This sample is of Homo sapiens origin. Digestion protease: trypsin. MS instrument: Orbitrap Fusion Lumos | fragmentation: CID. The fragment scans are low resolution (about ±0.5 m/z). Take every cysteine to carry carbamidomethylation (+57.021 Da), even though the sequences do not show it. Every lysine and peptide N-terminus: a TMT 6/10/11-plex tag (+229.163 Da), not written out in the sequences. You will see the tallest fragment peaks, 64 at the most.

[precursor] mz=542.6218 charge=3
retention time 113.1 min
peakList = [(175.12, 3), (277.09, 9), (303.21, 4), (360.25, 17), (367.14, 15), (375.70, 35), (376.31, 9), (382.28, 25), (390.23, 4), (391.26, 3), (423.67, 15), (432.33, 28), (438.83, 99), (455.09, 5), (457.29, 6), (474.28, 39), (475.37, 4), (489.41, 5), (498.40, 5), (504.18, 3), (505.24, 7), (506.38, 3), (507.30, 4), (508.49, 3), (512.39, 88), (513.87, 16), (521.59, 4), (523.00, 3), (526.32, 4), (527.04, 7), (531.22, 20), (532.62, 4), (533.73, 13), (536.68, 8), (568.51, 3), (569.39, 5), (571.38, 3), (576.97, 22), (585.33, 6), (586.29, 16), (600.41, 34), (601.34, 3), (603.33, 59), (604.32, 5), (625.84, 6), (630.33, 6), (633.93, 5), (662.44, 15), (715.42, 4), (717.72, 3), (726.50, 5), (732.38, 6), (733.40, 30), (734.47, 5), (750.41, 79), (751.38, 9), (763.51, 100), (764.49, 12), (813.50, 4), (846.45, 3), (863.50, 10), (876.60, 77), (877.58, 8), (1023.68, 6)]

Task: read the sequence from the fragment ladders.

The precursor ion (m/z 542.6218, charge 3+) has a neutral mass of 1624.844 Da.

Reading from the C-terminal end, the y series starts at water plus a proton (19.018):
y1 175.12: +156.10 = R
y2 303.21: +128.09 = Q
y3 360.25: +57.04 = G
y4 474.28: +114.03 = N
y5 603.33: +129.05 = E
y6 750.41: +147.08 = F
y7 863.50: +113.09 = L/I
How far from the last y ion to MH+? 762.35 = residues left unassigned

b ladder as read from the N-terminus, with a proton (1.007) as the base:
b? 600.41: +599.40 = residues left unassigned
b? 763.51: +163.10 = Y
b? 876.60: +113.09 = L/I
b? 1023.68: +147.08 = F

Reading, N- to C-terminus: [599.40]YLFENGQR (unresolved stretches are given as masses). Leu and Ile weigh the same, so both are written L.

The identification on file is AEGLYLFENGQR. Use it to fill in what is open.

599.40 Da is [+229.1629]-AEGL, whose residues add up to 599.348.
Its calculated mass is 1624.841 Da, and the precursor gives 1624.844.

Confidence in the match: very strong
Ions assigned:
- b5, 763.51
- b6^2, 438.83
- b7^2, 512.39
- y6, 750.41
- b6, 876.60
- y5, 603.33
- y4, 474.28
- y6^2, 375.70
- b4, 600.41
- y6-NH3, 733.40
- y7^2, 432.33
- b5^2, 382.28
- b8^2, 576.97
- y3, 360.25
- y5-NH3, 586.29
- y8^2, 513.87
- b10^2, 662.44
- b5 M+1, 764.49
- y7, 863.50
- y6 M+1, 751.38
- precursor-H2O^3, 536.68
- b6 M+1, 877.58
- y6-H2O, 732.38
- y4-NH3, 457.29
- b7, 1023.68
- y5-H2O, 585.33
- b11^2, 726.50
- y5 M+1, 604.32
- b9^2, 633.93
- y6-NH3 M+1, 734.47
- y2, 303.21
- y4 M+1, 475.37
- y7-NH3, 846.45
- b4 M+1, 601.34
- y1, 175.12